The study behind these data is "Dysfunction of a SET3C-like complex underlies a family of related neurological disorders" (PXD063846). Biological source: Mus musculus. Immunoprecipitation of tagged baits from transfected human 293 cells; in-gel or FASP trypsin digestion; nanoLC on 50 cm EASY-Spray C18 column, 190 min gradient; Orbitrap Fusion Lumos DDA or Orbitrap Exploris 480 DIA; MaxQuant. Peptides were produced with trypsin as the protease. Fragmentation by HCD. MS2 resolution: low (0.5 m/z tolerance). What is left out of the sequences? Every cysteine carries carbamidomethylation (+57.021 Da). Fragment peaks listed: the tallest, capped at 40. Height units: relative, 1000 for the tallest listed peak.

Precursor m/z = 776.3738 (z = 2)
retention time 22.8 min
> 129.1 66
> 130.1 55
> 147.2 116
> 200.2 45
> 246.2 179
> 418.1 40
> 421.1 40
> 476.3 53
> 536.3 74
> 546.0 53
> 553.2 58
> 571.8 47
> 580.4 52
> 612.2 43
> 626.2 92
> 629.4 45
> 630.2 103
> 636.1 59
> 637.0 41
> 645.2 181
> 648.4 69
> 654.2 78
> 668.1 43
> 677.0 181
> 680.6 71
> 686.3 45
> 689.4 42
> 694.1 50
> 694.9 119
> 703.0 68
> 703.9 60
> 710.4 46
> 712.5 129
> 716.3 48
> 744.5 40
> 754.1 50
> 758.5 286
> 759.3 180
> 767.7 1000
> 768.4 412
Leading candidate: QATHDHEKETEVK (very strong)
PTMs: none
Explained intensity: 47%
Bonds covered: 7 of 12
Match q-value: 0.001
Species: Mus musculus
Order taken from the database: H4-D5, H6-E9, T10-E11
What each peak is: y1 = 147.2, y2 = 246.2, y4 = 476.3, y10 2+ = 626.2, y11 2+ = 677.0, y12 2+ = 712.5, b2 = 200.2, b5 = 553.2, y1-H2O = 129.1, y6-NH3 = 716.3, b4-NH3 = 421.1, b5-NH3 = 536.3, precursor-H2O 2+ = 767.7